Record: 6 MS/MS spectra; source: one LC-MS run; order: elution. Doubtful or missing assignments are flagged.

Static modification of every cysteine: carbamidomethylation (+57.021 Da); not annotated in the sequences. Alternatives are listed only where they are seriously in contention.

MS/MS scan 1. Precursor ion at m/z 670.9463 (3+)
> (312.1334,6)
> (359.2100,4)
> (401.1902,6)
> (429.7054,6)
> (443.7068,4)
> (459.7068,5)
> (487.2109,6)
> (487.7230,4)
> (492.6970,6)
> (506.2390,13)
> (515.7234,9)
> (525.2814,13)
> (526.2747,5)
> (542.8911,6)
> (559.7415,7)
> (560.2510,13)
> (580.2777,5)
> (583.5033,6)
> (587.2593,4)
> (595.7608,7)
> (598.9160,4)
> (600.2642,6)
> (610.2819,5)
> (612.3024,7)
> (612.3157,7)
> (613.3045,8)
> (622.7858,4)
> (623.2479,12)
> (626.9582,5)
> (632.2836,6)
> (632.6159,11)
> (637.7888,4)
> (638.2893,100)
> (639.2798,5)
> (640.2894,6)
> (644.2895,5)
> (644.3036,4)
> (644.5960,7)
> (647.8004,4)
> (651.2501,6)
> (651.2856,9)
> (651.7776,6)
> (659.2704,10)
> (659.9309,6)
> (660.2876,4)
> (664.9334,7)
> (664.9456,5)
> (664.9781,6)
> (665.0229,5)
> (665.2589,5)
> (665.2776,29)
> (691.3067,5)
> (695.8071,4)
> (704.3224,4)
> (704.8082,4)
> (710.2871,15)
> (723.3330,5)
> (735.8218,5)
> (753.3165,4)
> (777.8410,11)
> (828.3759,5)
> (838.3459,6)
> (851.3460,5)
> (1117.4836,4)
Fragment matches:
- y3, 359.2100
- y5, 623.2479
- y5(2+), 312.1334
- y6, 710.2871
- y7, 838.3459
- y15(2+), 753.3165
- b5, 506.2390
- b7, 691.3067
- b8, 828.3759
- b13(2+), 587.2593
- b14(2+), 651.2856
- y5-H3PO4, 525.2814
- y6-H3PO4, 612.3157
- y13-H2O(2+), 651.7776
- y15-H3PO4(2+), 704.3224
- b17-H3PO4(2+), 777.8410
- precursor-H3PO4(3+), 638.2893
- precursor-H2O(3+), 664.9456
- precursor-NH3(3+), 665.2776
Sequence: [-17.0265]-QSLGHGQHGSGSGQSPS[+79.9663]PSR
Assignment confidence: likely
Alternative assignments: [-17.0265]-QSLGHGQHGSGSGQSPSPS[+79.9663]R (unlikely)
The site of the modification is ambiguous.

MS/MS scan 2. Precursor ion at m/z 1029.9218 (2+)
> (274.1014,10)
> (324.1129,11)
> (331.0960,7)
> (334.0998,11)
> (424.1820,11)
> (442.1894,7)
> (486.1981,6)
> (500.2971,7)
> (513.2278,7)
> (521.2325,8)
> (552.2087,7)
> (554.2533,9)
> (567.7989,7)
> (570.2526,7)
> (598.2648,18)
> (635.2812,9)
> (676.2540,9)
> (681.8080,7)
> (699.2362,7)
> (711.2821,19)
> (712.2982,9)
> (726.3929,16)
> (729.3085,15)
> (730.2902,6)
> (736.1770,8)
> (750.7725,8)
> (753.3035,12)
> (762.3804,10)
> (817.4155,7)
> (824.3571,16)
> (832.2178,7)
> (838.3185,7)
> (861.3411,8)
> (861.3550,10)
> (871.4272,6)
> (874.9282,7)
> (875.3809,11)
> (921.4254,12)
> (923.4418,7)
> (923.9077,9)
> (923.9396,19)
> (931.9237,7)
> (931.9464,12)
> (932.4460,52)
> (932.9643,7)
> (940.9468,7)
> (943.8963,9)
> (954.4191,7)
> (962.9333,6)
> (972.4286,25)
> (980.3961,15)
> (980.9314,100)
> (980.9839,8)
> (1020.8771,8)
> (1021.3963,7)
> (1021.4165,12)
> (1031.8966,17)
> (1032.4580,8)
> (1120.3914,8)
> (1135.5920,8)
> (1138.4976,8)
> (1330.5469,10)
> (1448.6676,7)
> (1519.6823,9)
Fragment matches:
- y4, 598.2648
- y6, 824.3571
- y8, 1120.3914
- y10, 1330.5469
- y11(2+), 730.2902
- b4, 442.1894
- b5, 513.2278
- b7, 729.3085
- y4-H3PO4, 500.2971
- y6-H3PO4, 726.3929
- y13-H3PO4, 1519.6823
- y15-H3PO4(2+), 875.3809
- y16-H3PO4(2+), 923.9077
- b3-NH3, 324.1129
- b4-H2O, 424.1820
- b7-H2O, 711.2821
- b9-H2O, 921.4254
- precursor-H3PO4(2+), 980.9314
- precursor-NH3(2+), 1021.4165
Sequence: NPETASEPLS[+79.9663]EPES[+79.9663]QRK
Assignment confidence: confident
Alternative assignments: -
Mods: phosphorylation on S10 and phosphorylation on S14
Share of listed intensity explained: 40%
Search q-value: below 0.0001

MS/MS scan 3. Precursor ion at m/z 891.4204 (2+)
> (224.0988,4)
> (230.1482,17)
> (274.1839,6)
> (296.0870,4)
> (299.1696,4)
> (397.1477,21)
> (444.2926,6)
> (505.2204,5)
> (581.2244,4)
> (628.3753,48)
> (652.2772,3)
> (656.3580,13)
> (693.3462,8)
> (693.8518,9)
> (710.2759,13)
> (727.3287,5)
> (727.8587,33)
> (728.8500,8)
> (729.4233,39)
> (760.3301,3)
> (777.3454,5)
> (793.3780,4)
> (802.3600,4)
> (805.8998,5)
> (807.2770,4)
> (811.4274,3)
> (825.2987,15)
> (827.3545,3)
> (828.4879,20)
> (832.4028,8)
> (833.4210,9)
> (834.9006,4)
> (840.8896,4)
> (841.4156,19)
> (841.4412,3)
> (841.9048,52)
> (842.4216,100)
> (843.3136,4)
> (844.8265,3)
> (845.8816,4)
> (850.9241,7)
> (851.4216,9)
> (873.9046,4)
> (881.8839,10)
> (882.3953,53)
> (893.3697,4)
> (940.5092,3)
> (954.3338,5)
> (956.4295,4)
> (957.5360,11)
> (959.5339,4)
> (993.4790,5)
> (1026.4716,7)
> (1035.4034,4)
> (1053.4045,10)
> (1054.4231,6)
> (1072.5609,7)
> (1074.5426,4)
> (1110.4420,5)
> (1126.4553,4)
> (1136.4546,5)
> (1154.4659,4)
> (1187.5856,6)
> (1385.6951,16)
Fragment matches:
- y2, 274.1839
- y4, 444.2926
- y6, 628.3753
- y7, 729.4233
- y8, 828.4879
- y9, 957.5360
- y10, 1072.5609
- y11, 1187.5856
- y13, 1385.6951
- y13(2+), 693.3462
- y15(2+), 840.8896
- b2, 230.1482
- b3, 397.1477
- b6, 710.2759
- b7, 825.2987
- b8, 954.3338
- b9, 1053.4045
- b10, 1154.4659
- y9-NH3, 940.5092
- y14-H3PO4(2+), 727.8587
- b3-H3PO4, 299.1696
- b7-H3PO4, 727.3287
- b7-H2O, 807.2770
- b9-H2O, 1035.4034
- b10-H2O, 1136.4546
- a10, 1126.4553
- precursor-H3PO4(2+), 842.4216
- y13(2+) isotope, 693.8518
Sequence: TKS[+79.9663]PTDDEVTPSAVVR
Assignment confidence: confident
Alternative assignments: -
Mods: phosphorylation on S3
Share of listed intensity explained: 59%
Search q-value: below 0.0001

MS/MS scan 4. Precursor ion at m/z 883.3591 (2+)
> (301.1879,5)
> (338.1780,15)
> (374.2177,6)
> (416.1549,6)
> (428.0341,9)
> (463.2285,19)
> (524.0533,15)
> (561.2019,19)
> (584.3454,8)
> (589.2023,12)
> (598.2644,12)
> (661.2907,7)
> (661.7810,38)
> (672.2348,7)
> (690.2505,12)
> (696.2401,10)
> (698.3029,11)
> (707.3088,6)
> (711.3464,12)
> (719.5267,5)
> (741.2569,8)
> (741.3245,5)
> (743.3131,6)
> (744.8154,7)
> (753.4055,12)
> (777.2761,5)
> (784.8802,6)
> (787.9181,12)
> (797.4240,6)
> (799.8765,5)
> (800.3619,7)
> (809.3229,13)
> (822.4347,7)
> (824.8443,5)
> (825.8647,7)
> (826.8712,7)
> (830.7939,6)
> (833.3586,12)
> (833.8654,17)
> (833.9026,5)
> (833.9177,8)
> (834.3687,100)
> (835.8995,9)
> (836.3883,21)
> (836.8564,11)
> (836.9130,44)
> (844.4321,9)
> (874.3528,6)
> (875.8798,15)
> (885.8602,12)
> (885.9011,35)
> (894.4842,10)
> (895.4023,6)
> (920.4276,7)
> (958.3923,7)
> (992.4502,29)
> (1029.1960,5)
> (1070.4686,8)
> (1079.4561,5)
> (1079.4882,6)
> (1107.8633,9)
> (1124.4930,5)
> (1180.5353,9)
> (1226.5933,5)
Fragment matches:
- y2, 338.1780
- y6, 698.3029
- y10, 1070.4686
- y12(2+), 661.7810
- y13(2+), 743.3131
- b5, 696.2401
- b6, 809.3229
- b5-H3PO4, 598.2644
- b6-H3PO4, 711.3464
- a3, 416.1549
- precursor-H3PO4(2+), 834.3687
- precursor-H2O(2+), 874.3528
Sequence: S[+79.9663]LYHDISGDTSGDYR
Assignment confidence: probable
Alternative assignments: -
Mods: phosphorylation on S1
Share of listed intensity explained: 31%
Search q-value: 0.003

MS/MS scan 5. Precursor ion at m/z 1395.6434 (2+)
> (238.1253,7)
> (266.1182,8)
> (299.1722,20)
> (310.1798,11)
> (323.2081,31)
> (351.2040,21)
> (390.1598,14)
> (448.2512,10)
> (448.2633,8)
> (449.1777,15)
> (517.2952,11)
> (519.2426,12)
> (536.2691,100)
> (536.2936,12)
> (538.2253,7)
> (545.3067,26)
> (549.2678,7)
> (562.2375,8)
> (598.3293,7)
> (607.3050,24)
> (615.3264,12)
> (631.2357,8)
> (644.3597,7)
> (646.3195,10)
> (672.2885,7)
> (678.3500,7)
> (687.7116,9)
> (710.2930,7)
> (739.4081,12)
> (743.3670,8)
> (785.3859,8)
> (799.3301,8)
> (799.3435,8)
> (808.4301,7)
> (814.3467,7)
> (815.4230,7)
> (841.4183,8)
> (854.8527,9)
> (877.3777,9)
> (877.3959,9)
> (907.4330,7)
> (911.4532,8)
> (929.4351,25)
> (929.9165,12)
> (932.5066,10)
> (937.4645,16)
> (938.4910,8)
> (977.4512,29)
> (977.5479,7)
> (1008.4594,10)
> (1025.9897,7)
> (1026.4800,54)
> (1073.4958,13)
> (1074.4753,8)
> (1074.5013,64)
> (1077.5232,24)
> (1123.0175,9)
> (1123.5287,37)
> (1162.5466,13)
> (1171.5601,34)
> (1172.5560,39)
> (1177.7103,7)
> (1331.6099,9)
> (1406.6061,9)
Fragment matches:
- y2, 310.1798
- y4, 536.2691
- y5, 607.3050
- y6, 678.3500
- y11, 1077.5232
- y20(2+), 977.4512
- y21(2+), 1025.9897
- y22(2+), 1074.5013
- y23(2+), 1123.0175
- y24(2+), 1171.5601
- b4, 449.1777
- y4-NH3, 519.2426
- y24-H2O(2+), 1162.5466
- b4-H3PO4, 351.2040
- b5-H3PO4, 448.2512
- b6-H3PO4, 545.3067
- b8-H3PO4, 739.4081
- internal PPPGAE, 549.2678
Sequence: AS[+79.9663]PLPPPPPPPGAEPACPGSSAAAPEYK
Assignment confidence: probable
Alternative assignments: -
Mods: phosphorylation on S2
Share of listed intensity explained: 43%
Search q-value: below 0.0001

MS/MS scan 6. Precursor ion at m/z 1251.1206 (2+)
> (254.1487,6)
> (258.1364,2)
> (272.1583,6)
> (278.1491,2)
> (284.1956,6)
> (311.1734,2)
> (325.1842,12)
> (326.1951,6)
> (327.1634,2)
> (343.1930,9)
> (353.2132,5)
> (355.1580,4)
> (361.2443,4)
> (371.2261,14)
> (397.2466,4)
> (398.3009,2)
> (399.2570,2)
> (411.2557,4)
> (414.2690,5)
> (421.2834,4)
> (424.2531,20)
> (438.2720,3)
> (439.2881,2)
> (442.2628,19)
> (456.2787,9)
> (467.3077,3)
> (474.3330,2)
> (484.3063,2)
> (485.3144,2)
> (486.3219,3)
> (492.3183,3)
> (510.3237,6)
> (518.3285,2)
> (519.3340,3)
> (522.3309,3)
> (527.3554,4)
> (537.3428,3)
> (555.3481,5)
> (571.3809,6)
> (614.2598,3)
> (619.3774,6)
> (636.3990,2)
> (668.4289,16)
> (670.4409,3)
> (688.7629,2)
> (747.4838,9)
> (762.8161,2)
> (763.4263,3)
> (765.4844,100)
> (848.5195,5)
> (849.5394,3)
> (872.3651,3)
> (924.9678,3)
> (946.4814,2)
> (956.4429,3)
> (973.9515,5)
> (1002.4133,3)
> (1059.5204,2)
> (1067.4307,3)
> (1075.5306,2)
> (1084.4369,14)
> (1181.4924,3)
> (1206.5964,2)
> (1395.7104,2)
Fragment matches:
- y3, 361.2443
- y4, 474.3330
- y5, 571.3809
- y6, 668.4289
- y7, 765.4844
- y9, 1075.5306
- y17(2+), 973.9515
- b3, 272.1583
- b4, 371.2261
- b5, 442.2628
- b6, 555.3481
- y7-H2O, 747.4838
- y8-H3PO4, 848.5195
- y17-H3PO4(2+), 924.9678
- y22-H2O(2+), 1206.5964
- b3-H2O, 254.1487
- b4-H2O, 353.2132
- b5-H2O, 424.2531
- b6-H2O, 537.3428
- b8-H2O, 763.4263
- a5, 414.2690
- a6, 527.3554
- internal LVA, 284.1956
- internal PEQ, 355.1580
- internal PPPLL, 518.3285
- internal PPLLT, 522.3309
- internal PPPLLT, 619.3774
Sequence: ASLVALPEQTASEEET[+79.9663]PPPLLTK
Assignment confidence: confident
Alternative assignments: -
Mods: phosphorylation on T16
Share of listed intensity explained: 66%
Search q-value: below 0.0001

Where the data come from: Organism(s): Homo sapiens. The peptides result from digestion with trypsin. Tandem mass spectra were obtained on autoflex.